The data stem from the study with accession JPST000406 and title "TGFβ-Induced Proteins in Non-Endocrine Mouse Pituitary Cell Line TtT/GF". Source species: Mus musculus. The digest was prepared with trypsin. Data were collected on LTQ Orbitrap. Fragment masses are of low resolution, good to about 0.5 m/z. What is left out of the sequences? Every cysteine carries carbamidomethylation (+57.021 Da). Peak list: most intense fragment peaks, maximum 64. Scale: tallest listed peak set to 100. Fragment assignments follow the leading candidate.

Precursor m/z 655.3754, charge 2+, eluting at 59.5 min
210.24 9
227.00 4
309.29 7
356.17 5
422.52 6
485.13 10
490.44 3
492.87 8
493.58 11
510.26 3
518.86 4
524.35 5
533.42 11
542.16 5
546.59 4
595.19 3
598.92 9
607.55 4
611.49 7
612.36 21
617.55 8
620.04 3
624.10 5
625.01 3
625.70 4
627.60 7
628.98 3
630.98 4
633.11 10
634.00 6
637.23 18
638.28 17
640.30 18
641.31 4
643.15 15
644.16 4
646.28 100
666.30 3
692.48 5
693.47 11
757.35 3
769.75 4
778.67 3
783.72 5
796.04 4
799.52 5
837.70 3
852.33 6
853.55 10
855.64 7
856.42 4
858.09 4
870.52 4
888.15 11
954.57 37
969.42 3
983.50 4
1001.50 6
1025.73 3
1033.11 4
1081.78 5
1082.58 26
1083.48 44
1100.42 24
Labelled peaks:
m/z 210.24: y2 +GK(+6)
m/z 309.29: y3 +V
m/z 422.52: y4 +L
m/z 493.58: y5 +A
m/z 693.47: y7 +SI
m/z 853.55: y8 +C
m/z 954.57: y9 +T
m/z 1083.48: y10 +E
m/z 598.92: y11^2 +L
m/z 356.17: b3 +LLE
m/z 1001.50: b9
m/z 1100.42: b10 +V
m/z 533.42: y10-18^2
m/z 799.52: b7-18
m/z 870.52: b8-18
m/z 983.50: b9-18
m/z 1082.58: b10-18
m/z 646.28: p-18^2
Assignment: LLETCSIALVGK(+6) (near certain, 99%)
Modified residues: a heavy SILAC label on K12
Molecular formula: C51[13C]6H102N14O18S
Calculated monoisotopic mass: 1308.7419 Da
Mass error: -4.3 ppm
Share of listed intensity explained: 53%
Backbone bonds with an ion: 9 of 11
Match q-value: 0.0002
Species: Mus musculus
Measured neutral mass: 1308.736 Da